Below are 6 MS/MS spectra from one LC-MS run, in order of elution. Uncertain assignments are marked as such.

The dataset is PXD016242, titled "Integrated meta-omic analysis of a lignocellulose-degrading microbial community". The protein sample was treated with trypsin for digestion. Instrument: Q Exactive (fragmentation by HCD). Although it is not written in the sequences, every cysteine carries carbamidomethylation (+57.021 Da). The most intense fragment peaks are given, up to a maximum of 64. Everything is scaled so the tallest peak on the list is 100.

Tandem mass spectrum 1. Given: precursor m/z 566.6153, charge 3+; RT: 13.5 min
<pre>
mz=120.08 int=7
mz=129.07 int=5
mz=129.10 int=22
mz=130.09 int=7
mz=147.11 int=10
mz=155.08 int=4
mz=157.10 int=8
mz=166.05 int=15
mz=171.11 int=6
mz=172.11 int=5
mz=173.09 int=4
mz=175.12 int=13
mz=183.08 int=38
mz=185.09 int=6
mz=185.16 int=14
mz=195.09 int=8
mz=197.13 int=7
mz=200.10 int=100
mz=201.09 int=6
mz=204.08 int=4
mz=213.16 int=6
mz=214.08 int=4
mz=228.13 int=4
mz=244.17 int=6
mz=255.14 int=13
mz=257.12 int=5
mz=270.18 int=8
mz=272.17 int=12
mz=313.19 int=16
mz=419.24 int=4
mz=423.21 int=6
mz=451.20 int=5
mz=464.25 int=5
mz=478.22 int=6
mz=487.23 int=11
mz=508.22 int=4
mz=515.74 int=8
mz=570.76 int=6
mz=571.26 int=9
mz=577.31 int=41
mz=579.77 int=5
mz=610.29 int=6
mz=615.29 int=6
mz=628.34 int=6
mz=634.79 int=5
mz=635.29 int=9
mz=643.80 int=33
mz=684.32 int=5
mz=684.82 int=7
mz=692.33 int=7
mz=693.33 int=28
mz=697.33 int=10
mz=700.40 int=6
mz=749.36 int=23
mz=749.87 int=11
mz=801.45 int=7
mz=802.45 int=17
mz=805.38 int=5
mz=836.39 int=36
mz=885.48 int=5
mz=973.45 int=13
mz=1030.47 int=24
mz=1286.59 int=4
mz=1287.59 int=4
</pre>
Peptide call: none found

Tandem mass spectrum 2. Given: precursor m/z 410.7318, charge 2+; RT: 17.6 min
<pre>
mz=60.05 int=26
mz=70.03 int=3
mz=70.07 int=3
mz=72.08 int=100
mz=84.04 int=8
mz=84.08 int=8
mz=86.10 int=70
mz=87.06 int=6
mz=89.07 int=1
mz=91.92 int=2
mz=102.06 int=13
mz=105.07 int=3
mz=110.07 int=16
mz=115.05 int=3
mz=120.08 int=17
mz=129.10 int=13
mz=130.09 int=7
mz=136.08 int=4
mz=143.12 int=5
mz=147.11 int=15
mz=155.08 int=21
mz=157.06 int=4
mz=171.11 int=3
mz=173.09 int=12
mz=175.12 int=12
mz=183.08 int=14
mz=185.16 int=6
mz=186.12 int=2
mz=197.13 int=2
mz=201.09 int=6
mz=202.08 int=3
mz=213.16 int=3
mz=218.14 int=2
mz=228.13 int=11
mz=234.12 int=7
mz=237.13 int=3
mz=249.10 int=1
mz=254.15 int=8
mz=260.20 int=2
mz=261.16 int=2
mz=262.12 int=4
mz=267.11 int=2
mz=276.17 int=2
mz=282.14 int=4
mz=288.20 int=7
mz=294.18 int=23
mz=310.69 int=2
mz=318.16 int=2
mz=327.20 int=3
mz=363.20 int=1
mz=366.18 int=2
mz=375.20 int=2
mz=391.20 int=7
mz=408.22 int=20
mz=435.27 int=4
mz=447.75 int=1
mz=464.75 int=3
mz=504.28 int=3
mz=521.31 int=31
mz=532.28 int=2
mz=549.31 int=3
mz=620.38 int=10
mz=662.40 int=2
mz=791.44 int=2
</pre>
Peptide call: AEVINFK
Reliability: favoured, 75%
Not ruled out: AEVLNFK [outside chance, 5%]; none of these [outside chance, 20%]
Labelled peaks, taking the likeliest candidate: 72.08 [imm. V], 84.04 [imm. E-H2O], 84.08 [imm. K-NH3], 86.10 [imm. L/I], 87.06 [imm. N], 102.06 [imm. E], 120.08 [imm. F], 129.10 [y1-H2O], 130.09 [y1-NH3], 147.11 [y1], 173.09 [a2], 183.08 [b2-H2O], 185.16 [int(VI-CO)], 201.09 [b2], 213.16 [int(VI)], 228.13 [int(IN)], 234.12 [int(NF-CO)], 261.16 [y4 2+], 262.12 [int(NF)], 276.17 [y2-H2O], 282.14 [b3-H2O], 294.18 [y2], 310.69 [y5 2+], 327.20 [int(VIN)], 375.20 [int(INF)], 391.20 [y3-NH3], 408.22 [y3], 504.28 [y4-NH3], 521.31 [y4], 620.38 [y5]

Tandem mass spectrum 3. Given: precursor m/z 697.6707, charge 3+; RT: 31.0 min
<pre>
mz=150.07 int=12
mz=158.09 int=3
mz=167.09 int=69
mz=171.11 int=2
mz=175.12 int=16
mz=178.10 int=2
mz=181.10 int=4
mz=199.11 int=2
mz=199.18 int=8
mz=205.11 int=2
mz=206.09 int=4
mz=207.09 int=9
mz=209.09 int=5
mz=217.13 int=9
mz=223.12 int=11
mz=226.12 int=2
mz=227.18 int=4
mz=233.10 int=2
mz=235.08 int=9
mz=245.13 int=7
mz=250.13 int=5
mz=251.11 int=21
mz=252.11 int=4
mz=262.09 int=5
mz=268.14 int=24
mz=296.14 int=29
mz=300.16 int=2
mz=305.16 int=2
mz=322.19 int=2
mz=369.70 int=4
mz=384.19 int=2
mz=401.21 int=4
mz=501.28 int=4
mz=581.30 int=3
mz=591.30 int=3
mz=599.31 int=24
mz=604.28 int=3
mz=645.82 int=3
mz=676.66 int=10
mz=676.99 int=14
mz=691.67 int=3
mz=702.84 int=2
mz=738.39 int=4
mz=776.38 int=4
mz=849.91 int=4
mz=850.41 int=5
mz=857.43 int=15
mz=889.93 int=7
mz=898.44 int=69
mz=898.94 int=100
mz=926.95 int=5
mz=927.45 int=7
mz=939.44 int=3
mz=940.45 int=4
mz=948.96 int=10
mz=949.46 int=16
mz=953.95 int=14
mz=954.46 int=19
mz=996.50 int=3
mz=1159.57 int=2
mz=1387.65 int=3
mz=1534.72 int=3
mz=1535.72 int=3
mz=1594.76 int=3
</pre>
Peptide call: none found

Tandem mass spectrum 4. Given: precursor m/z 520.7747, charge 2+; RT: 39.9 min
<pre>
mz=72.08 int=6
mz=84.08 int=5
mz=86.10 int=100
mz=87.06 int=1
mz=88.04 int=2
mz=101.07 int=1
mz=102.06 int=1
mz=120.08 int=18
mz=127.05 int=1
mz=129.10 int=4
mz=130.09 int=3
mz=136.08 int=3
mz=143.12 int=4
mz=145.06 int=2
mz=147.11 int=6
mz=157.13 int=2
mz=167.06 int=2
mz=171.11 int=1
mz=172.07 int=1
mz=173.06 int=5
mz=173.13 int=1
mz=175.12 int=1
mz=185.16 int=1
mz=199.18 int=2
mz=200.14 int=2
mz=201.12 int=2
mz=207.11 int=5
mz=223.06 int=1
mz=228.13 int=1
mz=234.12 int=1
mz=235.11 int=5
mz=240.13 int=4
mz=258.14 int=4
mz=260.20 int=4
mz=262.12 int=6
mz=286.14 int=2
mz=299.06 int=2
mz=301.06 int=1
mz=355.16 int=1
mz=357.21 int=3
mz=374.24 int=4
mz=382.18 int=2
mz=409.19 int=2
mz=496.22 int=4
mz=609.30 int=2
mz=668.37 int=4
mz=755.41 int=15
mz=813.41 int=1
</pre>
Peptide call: no confident match

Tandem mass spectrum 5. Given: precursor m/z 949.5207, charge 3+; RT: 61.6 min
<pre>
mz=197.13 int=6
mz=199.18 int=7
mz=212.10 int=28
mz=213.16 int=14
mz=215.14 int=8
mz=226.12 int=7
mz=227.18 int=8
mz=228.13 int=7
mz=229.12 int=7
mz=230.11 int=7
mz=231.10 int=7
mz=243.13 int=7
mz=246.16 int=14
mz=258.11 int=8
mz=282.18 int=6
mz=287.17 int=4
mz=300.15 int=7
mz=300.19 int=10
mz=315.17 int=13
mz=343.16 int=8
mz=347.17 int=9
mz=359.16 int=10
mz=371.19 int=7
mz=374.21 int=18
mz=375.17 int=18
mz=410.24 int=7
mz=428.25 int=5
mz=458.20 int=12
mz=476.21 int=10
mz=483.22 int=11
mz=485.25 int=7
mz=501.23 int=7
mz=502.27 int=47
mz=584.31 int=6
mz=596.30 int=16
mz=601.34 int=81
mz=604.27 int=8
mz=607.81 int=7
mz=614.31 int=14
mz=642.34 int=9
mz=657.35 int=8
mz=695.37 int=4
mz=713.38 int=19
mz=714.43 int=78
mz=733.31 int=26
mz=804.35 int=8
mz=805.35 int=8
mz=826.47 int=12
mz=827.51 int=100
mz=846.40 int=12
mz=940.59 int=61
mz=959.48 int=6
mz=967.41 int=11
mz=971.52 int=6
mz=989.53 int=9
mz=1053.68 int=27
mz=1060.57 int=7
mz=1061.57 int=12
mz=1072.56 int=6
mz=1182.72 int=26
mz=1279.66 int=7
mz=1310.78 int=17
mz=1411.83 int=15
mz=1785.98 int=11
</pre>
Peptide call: no reliable match

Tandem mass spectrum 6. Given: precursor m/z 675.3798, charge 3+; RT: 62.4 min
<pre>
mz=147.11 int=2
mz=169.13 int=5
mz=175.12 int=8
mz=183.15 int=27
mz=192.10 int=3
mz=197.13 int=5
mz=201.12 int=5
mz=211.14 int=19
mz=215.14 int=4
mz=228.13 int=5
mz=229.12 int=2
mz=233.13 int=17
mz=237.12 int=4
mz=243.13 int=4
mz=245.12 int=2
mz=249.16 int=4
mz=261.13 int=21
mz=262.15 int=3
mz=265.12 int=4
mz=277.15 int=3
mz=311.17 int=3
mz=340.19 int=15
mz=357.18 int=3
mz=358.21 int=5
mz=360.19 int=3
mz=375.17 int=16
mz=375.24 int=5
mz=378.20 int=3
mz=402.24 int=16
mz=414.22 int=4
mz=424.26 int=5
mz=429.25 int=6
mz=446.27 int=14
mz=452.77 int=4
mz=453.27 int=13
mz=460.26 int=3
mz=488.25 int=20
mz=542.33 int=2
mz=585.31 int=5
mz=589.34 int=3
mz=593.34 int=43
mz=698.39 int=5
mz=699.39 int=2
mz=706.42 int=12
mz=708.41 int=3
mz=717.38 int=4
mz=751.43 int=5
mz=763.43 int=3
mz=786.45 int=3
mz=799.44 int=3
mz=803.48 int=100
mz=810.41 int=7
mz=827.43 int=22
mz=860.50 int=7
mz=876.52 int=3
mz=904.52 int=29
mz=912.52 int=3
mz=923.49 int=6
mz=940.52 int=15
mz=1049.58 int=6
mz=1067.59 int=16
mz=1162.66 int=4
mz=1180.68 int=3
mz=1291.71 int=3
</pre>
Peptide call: unknown